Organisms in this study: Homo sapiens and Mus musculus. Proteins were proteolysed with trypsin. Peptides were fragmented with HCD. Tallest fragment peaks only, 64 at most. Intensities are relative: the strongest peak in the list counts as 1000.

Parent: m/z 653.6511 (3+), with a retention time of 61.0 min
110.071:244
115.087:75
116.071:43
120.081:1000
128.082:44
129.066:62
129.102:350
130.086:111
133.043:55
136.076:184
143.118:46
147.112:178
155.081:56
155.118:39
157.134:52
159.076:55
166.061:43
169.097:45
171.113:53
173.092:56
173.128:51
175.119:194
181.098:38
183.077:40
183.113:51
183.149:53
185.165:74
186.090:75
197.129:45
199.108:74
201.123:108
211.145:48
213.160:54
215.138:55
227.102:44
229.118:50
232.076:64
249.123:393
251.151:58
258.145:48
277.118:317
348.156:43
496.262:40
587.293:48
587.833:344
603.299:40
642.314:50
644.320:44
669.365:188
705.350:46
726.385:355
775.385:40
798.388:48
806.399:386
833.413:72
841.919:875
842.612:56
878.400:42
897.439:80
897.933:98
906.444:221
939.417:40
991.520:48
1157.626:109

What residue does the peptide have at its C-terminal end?
Arginine, symbol R.

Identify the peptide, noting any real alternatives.
FEAC[+57.0215]NYPLELYERVR - near certain, 99%

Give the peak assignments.
120.081: Imm-F
133.043: Imm-C(cam)
136.076: Imm-Y
175.119: y1
183.149: internal PL-28
211.145: internal PL
232.076: internal AC[+57.0215]
249.123: a2
277.118: b2
348.156: b3
587.833: y9^2
669.365: y10^2
726.385: y11^2
806.399: y12^2
833.413: y13-17^2
841.919: y13^2
897.439: y14-18^2
897.933: y14-17^2
906.444: y14^2
1157.626: y9-17

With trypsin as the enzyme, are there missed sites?
1, C-terminal to R13.

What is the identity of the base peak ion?
m/z 120.081, ion Imm-F, the immonium ion of phenylalanine.